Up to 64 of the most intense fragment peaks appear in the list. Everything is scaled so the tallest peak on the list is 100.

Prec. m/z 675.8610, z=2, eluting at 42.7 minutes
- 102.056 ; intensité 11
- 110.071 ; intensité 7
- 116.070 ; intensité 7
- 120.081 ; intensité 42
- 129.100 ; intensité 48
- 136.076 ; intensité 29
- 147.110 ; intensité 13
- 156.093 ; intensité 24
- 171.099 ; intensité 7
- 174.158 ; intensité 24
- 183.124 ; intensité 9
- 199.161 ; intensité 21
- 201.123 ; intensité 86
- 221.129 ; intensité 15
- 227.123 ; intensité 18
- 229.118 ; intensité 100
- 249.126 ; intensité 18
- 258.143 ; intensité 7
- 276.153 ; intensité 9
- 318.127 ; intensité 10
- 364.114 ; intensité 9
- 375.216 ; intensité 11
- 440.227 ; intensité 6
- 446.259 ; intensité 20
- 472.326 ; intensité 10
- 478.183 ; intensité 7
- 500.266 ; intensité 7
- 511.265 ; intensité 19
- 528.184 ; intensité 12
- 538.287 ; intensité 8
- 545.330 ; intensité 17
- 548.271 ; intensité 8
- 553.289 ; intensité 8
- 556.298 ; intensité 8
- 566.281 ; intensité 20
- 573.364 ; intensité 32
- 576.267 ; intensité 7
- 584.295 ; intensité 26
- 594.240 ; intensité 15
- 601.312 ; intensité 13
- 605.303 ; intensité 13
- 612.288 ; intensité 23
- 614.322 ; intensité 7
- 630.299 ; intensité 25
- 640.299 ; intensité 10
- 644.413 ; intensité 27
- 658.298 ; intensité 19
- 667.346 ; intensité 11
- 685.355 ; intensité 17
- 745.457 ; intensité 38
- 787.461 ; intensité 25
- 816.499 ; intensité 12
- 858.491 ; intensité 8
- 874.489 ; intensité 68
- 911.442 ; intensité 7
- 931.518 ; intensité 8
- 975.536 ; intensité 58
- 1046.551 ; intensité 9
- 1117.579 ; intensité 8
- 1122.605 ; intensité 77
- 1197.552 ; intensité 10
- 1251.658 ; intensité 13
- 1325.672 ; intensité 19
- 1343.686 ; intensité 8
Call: VEFTSIEVAVEK, probability 0.99
Elemental formula: C61H99N13O21 | Explained intensity: 46% | Backbone bonds with an ion: 9 of 11
Explained peaks:
* 147.110 = y1
* 276.153 = y2
* 446.259 = y4
* 545.330 = y5
* 787.461 = y7
* 874.489 = y8
* 975.536 = y9
* 1122.605 = y10
* 1251.658 = y11
* 229.118 = b2
* 258.143 = y2-18
* 553.289 = y10-17^2+
* 201.123 = a2
* 667.346 = precursor-17^2+
* 221.129 = int(FT-28)
* 249.126 = int(FT)
* 102.056 = immonium E
* 120.081 = immonium F

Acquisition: The digestion used trypsin.